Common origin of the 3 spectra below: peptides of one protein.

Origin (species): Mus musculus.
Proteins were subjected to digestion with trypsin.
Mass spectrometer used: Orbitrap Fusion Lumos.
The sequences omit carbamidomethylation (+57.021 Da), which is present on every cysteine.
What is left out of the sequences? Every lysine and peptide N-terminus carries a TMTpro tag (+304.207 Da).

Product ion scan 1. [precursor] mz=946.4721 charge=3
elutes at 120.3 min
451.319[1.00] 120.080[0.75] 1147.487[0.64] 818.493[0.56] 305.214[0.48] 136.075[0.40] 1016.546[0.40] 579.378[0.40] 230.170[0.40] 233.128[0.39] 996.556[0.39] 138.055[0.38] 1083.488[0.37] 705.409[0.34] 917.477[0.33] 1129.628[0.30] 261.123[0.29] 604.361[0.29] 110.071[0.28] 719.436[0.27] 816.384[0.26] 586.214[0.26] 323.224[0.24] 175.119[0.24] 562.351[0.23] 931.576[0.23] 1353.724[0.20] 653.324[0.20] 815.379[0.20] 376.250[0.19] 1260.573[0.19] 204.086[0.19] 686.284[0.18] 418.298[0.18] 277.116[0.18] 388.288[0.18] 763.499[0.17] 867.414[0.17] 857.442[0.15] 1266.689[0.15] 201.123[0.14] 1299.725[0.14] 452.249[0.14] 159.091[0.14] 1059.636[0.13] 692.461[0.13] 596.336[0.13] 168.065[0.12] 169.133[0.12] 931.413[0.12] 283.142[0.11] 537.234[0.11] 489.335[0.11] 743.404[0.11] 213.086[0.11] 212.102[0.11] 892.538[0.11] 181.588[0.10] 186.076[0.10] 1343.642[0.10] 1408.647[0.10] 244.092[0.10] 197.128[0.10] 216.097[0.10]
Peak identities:
451.32 y1 +K
579.38 y2 +Q
692.46 y3 +I
763.50 y4 +A
892.54 y5 +E
1299.73 y8 +PYF
452.25 b1 +M[Oxidation]
653.32 b3 +SN
816.38 b4 +Y
931.41 b5 +D
1147.49 b7 +TD
1260.57 b8 +L
562.35 y2-NH3
867.41 b5-CH4SO
1083.49 b7-CH4SO
1343.64 b9-CH4SO
537.23 internal-PYFE
120.08 immonium F
136.08 immonium Y
305.21 whole tag
Likeliest peptide: M[Oxidation]SNYDTDLFMPYFEAIQK, 0.99

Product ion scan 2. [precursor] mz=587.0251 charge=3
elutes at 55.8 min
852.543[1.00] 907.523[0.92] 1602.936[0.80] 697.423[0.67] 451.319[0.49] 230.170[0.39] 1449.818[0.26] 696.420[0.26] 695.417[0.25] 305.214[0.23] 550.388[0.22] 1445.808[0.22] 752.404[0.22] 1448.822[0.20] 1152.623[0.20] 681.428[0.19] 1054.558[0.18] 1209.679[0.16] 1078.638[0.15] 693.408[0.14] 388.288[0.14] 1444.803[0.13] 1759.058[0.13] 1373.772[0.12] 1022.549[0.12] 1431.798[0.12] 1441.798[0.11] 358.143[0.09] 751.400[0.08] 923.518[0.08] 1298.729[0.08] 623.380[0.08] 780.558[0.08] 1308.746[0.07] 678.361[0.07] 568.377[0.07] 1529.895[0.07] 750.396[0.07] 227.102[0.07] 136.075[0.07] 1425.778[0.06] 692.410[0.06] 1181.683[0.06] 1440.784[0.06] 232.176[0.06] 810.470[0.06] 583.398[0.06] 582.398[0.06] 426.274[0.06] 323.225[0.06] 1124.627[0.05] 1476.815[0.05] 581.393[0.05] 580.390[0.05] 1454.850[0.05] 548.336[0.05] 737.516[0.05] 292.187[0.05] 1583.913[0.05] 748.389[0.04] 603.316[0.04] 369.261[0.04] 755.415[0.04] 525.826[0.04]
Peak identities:
451.32 y1 +K
550.39 y2 +V
681.43 y3 +M
810.47 y4 +E
907.52 y5 +P
1022.55 y6 +D
737.52 b1 +K
369.26 b1^2+
852.54 b2 +D
1078.64 b4 +PE
1209.68 b5 +M
1308.75 b6 +V
1181.68 a5
1759.06 p
358.14 internal-PEM
305.21 whole tag
Likeliest peptide: KDPEMVK, 0.99

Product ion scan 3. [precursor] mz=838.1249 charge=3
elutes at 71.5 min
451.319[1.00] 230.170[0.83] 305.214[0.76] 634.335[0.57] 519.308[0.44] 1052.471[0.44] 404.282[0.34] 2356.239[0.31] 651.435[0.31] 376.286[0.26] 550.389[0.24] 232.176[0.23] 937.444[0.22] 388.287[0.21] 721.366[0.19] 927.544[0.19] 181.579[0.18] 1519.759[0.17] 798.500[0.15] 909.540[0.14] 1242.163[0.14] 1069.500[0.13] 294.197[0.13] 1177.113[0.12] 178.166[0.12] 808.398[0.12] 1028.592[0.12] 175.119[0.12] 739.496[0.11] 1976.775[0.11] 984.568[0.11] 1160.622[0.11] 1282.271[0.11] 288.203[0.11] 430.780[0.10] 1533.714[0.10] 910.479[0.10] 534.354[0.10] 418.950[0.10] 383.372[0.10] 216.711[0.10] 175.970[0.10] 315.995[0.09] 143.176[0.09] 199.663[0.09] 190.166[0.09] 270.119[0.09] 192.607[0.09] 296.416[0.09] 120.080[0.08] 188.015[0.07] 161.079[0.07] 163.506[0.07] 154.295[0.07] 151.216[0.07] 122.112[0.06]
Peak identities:
451.32 y1 +K
550.39 y2 +V
651.44 y3 +T
798.50 y4 +F
927.54 y5 +E
1028.59 y6 +T
404.28 b1 +V
519.31 b2 +D
634.34 b3 +D
721.37 b4 +S
808.40 b5 +S
937.44 b6 +E
1052.47 b7 +D
909.54 y5-H2O
376.29 a1
534.35 internal-KT
120.08 immonium F
305.21 whole tag
Likeliest peptide: VDDSSEDKTEFTVK, 0.99

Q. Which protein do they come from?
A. Alanine--tRNA ligase, cytoplasmic (Aars1, Q8BGQ7).

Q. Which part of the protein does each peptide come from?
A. MSNYDTDLFMPYFEAIQK (255-272), KDPEMVK (366-372), VDDSSEDKTEFTVK (551-564).

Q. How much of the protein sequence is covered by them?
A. They account for 39 of the protein's 968 residues (4%).